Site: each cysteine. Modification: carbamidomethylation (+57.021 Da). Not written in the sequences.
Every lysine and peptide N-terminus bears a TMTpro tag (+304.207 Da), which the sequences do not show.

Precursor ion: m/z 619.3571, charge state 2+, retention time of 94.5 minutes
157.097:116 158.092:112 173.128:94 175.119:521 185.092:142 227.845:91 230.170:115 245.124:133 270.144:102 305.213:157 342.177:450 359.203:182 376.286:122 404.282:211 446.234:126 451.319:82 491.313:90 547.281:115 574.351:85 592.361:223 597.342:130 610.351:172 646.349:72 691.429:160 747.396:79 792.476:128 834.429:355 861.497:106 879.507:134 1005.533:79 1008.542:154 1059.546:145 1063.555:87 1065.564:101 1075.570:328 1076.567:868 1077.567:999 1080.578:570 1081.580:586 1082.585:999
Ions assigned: 175.119 is y1; 359.203 is y3; 446.234 is y4; 547.281 is y5; 646.349 is y6; 747.396 is y7; 834.429 is y8; 404.282 is b1; 491.313 is b2; 592.361 is b3; 691.429 is b4; 792.476 is b5; 879.507 is b6; 158.092 is y1-17; 245.124 is y2-17; 342.177 is y3-17; 574.351 is b3-18; 861.497 is b6-18; 376.286 is a1; 610.351 is prec-18(2+); 305.213 is intact tag
Shortlist:
  VSTVTSPSR	secure, 99%
Elemental formula: C46[13C]7H93N13[15N]2O18 | Calculated mass: 1236.6999 Da | Mass error: -0.2 ppm | Cleavages seen: 7 of 8 | Protein match: Protein ELYS (AHCTF1, Q8WYP5) | Taxon: Homo sapiens | Precursor neutral mass: 1236.700 Da

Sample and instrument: Material from Homo sapiens was analysed. Recorded for this sample: method: TMTpro 18-plex, Orbitrap HCD MS2. Digested with trypsin. The method of fragmentation was HCD.